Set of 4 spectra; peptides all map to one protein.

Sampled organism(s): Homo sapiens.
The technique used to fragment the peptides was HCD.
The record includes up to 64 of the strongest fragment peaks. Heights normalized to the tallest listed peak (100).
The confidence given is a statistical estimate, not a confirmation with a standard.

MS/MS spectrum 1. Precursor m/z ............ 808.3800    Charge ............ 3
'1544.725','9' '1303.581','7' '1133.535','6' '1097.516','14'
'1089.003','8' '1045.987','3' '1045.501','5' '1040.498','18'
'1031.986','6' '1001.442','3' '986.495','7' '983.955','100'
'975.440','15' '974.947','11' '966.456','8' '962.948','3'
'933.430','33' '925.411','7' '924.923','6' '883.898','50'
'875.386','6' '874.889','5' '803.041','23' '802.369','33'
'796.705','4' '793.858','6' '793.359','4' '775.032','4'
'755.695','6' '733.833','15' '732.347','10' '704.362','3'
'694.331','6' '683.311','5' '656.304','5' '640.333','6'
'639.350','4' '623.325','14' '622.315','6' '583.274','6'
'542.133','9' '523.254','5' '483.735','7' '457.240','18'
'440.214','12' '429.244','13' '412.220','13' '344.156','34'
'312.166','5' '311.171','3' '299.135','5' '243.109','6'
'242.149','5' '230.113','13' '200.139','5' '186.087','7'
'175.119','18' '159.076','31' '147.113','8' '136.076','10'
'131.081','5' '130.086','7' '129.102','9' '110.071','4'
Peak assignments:
* 175.119 = y_1
* 623.325 = y_4
* 312.166 = y_4^2+
* 966.456 = y_7
* 483.735 = y_7^2+
* 683.311 = y_10^2+
* 733.833 = y_11^2+
* 802.369 = y_12^2+
* 883.898 = y_13^2+
* 933.430 = y_14^2+
* 983.955 = y_15^2+
* 1040.498 = y_16^2+
* 1097.516 = y_17^2+
* 755.695 = y_18^3+
* 159.076 = b_2
* 230.113 = b_3
* 344.156 = b_4
* 457.240 = b_5
* 793.858 = b_14^2+
* 793.359 = y_12-18^2+
* 874.889 = y_13-18^2+
* 875.386 = y_13-17^2+
* 924.923 = y_14-17^2+
* 974.947 = y_15-18^2+
* 975.440 = y_15-17^2+
* 1031.986 = y_16-17^2+
* 1089.003 = y_17-17^2+
* 440.214 = b_5-17
* 639.350 = b_7-18
* 640.333 = b_7-17
* 131.081 = a_2
* 429.244 = a_5
* 186.087 = AN internal
* 243.109 = GAN internal
* 110.071 = immonium H
* 136.076 = immonium Y
Top candidate: TGANITVYHTFHDEVDEYRR
Conf.: very strong, 99%

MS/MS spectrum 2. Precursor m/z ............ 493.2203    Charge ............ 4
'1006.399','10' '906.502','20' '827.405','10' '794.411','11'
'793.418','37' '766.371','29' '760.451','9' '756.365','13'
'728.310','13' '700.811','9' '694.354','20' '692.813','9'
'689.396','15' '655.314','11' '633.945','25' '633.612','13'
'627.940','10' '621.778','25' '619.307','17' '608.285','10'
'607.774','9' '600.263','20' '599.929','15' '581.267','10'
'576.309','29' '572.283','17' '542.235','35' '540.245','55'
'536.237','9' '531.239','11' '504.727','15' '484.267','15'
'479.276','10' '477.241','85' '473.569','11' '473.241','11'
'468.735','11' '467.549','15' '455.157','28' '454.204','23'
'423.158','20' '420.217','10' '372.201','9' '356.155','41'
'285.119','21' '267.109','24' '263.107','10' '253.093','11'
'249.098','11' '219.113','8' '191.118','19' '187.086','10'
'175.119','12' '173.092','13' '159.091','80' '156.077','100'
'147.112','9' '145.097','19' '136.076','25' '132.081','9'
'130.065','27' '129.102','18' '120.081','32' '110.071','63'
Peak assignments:
* 156.077 = y_1
* 285.119 = y_2
* 356.155 = y_3
* 542.235 = y_4
* 728.310 = y_5
* 1006.399 = y_7
* 599.929 = y_14^3+
* 633.612 = y_15^3+
* 173.092 = b_2
* 572.283 = b_5
* 756.365 = b_7
* 827.405 = b_8
* 540.245 = b_10^2+
* 621.778 = b_11^2+
* 267.109 = y_2-18
* 531.239 = b_10-18^2+
* 145.097 = a_2
* 253.093 = HD internal
* 372.201 = TNR internal
* 110.071 = immonium H
* 136.076 = immonium Y
* 159.091 = immonium W
* 600.263 = y_14^3+ 13C
* 633.945 = y_15^3+ 13C
Top candidate: ATNREPSAHDYWWAEH
Conf.: very strong, 99%

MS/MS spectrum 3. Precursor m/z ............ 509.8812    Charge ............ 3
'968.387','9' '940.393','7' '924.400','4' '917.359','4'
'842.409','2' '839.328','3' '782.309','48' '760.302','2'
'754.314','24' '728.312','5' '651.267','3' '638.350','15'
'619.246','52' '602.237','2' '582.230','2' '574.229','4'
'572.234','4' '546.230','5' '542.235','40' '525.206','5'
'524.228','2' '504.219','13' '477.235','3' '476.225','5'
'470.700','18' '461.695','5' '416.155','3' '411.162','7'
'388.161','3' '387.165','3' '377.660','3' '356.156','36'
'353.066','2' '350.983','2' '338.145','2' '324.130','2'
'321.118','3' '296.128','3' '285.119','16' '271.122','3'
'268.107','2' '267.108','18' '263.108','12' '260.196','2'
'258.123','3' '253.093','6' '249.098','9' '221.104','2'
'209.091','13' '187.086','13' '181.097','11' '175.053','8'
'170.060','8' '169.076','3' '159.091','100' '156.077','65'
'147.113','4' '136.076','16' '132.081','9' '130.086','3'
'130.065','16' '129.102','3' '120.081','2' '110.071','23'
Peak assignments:
* 156.077 = y_1
* 285.119 = y_2
* 356.156 = y_3
* 542.235 = y_4
* 728.312 = y_5
* 572.234 = y_8^2+
* 651.267 = y_10^2+
* 267.108 = y_2-18
* 338.145 = y_3-18
* 524.228 = y_4-18
* 209.091 = b_2-18
* 504.219 = b_5-18
* 619.246 = b_6-18
* 782.309 = b_7-18
* 968.387 = b_8-18
* 253.093 = HD internal
* 258.123 = WA internal
* 324.130 = AHD internal
* 387.165 = WAE internal
* 411.162 = SAHD internal
* 416.155 = HDY internal
* 602.237 = HDYW internal
* 110.071 = immonium H
* 136.076 = immonium Y
* 159.091 = immonium W
Top candidate: EPSAHDYWWAEH
Conf.: very strong, 99%

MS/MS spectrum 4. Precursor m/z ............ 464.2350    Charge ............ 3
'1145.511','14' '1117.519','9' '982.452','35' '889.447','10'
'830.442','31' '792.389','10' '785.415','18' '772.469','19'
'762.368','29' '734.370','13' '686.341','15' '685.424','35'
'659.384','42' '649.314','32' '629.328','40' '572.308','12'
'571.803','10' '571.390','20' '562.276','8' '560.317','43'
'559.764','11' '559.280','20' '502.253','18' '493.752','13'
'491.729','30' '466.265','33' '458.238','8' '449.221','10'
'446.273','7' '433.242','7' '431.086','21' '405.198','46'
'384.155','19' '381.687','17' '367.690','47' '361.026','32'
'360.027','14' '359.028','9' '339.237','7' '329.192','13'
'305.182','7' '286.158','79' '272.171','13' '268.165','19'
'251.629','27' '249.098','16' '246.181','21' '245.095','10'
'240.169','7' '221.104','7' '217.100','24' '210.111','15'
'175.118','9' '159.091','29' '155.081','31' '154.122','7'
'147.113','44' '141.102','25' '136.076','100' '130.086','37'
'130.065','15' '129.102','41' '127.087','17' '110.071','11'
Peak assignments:
* 147.113 = y_1
* 246.181 = y_2
* 466.265 = y_4
* 629.328 = y_5
* 792.389 = y_6
* 889.447 = y_7
* 493.752 = y_8^2+
* 571.803 = y_9^2+
* 249.098 = b_2
* 405.198 = b_3
* 502.253 = b_4
* 251.629 = b_4^2+
* 762.368 = b_6
* 381.687 = b_6^2+
* 982.452 = b_8
* 491.729 = b_8^2+
* 1145.511 = b_9
* 129.102 = y_1-18
* 130.086 = y_1-17
* 221.104 = a_2
* 734.370 = a_6
* 1117.519 = a_9
* 384.155 = YYG internal
* 110.071 = immonium H
* 136.076 = immonium Y
* 572.308 = y_9^2+ 13C
Top candidate: [Gln->pyro-Glu]-QHRPPYYGYVK
Conf.: very strong, 99%

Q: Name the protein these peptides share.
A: DNA-dependent metalloprotease SPRTN (SPRTN, Q9H040).

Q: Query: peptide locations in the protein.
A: TGANITVYHTFHDEVDEYRR (145-164), QHRPPYYGYVK (174-184), ATNREPSAHDYWWAEH (186-201), EPSAHDYWWAEH (190-201).

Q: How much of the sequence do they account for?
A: 47 of 489 residues (10%).